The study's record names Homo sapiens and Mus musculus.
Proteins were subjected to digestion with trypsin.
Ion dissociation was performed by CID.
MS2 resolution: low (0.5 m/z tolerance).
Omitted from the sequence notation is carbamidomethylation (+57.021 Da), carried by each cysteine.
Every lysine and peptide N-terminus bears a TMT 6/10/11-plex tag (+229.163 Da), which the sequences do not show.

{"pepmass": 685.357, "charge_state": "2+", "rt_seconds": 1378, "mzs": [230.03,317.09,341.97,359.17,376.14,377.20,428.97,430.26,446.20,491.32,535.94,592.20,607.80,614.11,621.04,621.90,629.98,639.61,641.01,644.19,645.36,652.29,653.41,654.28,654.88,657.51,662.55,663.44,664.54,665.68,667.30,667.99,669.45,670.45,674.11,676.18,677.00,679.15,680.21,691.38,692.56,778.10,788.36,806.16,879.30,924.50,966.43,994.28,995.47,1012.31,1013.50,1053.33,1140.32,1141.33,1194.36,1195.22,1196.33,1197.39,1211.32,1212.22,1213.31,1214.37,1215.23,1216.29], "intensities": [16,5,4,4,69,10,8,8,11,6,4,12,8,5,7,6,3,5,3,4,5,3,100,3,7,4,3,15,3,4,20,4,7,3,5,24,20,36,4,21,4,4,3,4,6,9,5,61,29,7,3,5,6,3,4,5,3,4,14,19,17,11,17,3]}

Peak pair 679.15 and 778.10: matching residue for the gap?
The gap comes to 98.95. The residue that fits is valine (V), residue mass 99.07.

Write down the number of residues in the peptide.
It has 8 residues.

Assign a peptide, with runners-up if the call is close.
#1 SSCDVTDK	firm, 99%

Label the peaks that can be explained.
317.09 -> b(1) | 359.17 -> y(1)-NH3 | 376.14 -> y(1) or a(2) | 491.32 -> y(2) | 592.20 -> y(3) | 676.18 -> prec-H2O++ | 679.15 -> b(4) | 680.21 -> b(4) 13C | 691.38 -> y(4) | 692.56 -> y(4) 13C | 778.10 -> b(5) | 788.36 -> y(5)-H2O | 879.30 -> b(6) | 966.43 -> y(6) | 994.28 -> b(7) | 995.47 -> b(7) 13C | 1053.33 -> y(7)

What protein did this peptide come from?
Interferon alpha/beta receptor 2 (Ifnar2, O35664, Mus musculus), residues 91 to 98 (other genes whose proteins hold it: 1).